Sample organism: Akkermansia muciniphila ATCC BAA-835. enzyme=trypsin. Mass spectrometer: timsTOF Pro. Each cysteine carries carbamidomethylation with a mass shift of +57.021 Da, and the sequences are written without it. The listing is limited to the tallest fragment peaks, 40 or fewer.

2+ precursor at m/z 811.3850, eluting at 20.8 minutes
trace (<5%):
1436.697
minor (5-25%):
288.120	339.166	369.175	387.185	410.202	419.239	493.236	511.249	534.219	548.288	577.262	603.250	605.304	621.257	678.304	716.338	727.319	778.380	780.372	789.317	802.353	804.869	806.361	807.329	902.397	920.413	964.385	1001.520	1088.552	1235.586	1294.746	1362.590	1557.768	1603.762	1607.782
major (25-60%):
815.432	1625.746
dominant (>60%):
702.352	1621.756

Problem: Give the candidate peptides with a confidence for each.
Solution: GETVM[+15.9949]SWLPGEFPR
Assignment confidence: very high
Not ruled out: nothing close

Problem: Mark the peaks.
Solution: 288.120 b3, 369.175 b4-H2O, 387.185 b4, 419.239 y3, 534.219 b5, 548.288 y4, 603.250 b6-H2O, 605.304 y5, 621.257 b6, 702.352 y6, 789.317 b7-H2O, 807.329 b7, 815.432 y7, 902.397 b8-H2O, 920.413 b8, 1001.520 y8, 1088.552 y9, 1235.586 y10, 1621.756 precursor

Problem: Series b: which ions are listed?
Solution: b3, b4, b5, b6, b7 and b8.